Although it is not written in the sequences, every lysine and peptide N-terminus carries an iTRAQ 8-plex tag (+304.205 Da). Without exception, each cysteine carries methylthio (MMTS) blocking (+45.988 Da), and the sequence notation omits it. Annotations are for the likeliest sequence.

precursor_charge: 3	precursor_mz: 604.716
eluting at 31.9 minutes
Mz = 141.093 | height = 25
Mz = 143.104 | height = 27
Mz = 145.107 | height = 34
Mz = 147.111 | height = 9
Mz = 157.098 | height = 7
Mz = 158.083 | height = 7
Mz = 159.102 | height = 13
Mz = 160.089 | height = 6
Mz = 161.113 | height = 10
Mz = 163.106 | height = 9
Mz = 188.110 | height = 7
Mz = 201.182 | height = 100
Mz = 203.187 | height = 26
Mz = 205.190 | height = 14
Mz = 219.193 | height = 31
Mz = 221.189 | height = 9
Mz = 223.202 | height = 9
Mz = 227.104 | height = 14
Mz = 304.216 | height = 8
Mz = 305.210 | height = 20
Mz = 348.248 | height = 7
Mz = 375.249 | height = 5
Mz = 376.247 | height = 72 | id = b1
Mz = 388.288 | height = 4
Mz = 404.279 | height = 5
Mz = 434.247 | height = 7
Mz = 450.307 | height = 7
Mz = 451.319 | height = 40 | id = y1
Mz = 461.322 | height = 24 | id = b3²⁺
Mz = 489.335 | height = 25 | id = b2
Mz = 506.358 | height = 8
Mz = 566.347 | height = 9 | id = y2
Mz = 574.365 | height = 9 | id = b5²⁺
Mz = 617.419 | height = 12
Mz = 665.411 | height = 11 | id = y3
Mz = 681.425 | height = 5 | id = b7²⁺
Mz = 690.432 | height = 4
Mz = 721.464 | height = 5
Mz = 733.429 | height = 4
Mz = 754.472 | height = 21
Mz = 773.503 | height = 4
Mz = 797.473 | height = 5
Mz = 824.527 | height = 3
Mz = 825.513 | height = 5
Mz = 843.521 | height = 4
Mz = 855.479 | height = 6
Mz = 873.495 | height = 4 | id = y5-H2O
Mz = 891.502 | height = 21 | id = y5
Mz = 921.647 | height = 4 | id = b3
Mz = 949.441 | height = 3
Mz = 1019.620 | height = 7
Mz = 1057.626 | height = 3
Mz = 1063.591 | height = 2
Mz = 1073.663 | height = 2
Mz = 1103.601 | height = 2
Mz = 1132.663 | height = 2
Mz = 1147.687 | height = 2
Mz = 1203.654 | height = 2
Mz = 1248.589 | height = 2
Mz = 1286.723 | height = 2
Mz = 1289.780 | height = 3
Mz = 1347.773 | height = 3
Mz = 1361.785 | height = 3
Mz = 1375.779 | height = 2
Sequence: ALKPEVDK
Conf.: 99%
Modifications: only the fixed ones; Calculated monoisotopic mass: 1811.1285 Da; Share of listed intensity explained: 29%; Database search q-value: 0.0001; From protein: Catenin alpha-1 (CTNNA1, P35221); Residues: 179-186; Stretches of unproven order: P4-E5

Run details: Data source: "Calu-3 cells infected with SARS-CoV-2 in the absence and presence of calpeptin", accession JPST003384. Taxonomy: Homo sapiens. The study examines how the proteome of the human lung adenocarcinoma cell line Calu-3 changes on SARS-CoV-2 infection. Infection was done with and without calpeptin, a cysteine protease inhibitor that acts on the viral protease Mpro and on host cathepsin L and calpain. Each sample was fractionated, apparently by cation exchange, and the fractions were analysed by LC-MS/MS. The sample: strain: Calu-3; material: cells. Enzyme used for proteolysis: trypsin. The peptides were measured on TripleTOF 5600.